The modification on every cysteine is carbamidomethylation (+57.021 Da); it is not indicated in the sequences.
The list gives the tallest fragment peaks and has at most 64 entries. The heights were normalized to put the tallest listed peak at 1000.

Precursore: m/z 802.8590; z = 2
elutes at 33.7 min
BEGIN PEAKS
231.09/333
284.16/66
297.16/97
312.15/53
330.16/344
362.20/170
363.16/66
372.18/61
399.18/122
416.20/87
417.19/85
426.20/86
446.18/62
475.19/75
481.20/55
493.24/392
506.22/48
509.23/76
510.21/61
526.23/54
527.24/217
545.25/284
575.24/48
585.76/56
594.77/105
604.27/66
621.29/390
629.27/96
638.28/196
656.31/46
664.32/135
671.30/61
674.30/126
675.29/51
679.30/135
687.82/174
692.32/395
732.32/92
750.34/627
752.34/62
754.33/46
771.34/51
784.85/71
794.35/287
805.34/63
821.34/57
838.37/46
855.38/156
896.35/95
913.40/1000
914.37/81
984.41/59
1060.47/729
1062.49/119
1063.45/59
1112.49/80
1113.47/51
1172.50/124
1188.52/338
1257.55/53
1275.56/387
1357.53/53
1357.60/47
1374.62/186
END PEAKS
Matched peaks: 362.20 y3 +QSK, 493.24 y4 +M, 621.29 y5 +Q, 750.34 y6 +E, 913.40 y7 +Y, 1060.47 y8 +F, 1188.52 y9 +Q, 594.77 y9^2+, 1275.56 y10 +S, 638.28 y10^2+, 1374.62 y11 +V, 687.82 y11^2+, 752.34 y12^2+ +E, 231.09 b2 +TE, 330.16 b3 +V, 417.19 b4 +S, 545.25 b5 +Q, 692.32 b6 +F, 855.38 b7 +Y, 984.41 b8 +E, 1112.49 b9 +Q, 604.27 y5-NH3, 732.32 y6-H2O, 585.76 y9-H2O^2+, 1257.55 y10-H2O, 629.27 y10-H2O^2+, 1357.60 y11-NH3, 679.30 y11-NH3^2+, 312.15 b3-H2O, 399.18 b4-H2O, 527.24 b5-H2O, 674.30 b6-H2O, 675.29 b6-NH3, 838.37 b7-NH3, 794.35 prec-NH3^2+, 363.16 internal-SQF
Ranked matches:
1. TEVSQFYEQMQSK (0.99)
Mass error: -9.6 ppm | Bond coverage: 10 of 12 | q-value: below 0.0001 | Precursor neutral mass: 1603.703 Da

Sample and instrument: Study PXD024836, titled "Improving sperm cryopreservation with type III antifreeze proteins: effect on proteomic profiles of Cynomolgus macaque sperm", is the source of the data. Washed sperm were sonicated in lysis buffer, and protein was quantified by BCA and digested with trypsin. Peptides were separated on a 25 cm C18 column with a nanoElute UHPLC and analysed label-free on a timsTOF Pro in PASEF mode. Sample conditions: organism: Macaca fascicularis; material: sperm. Enzyme: trypsin. Note that the instrument was timsTOF Pro.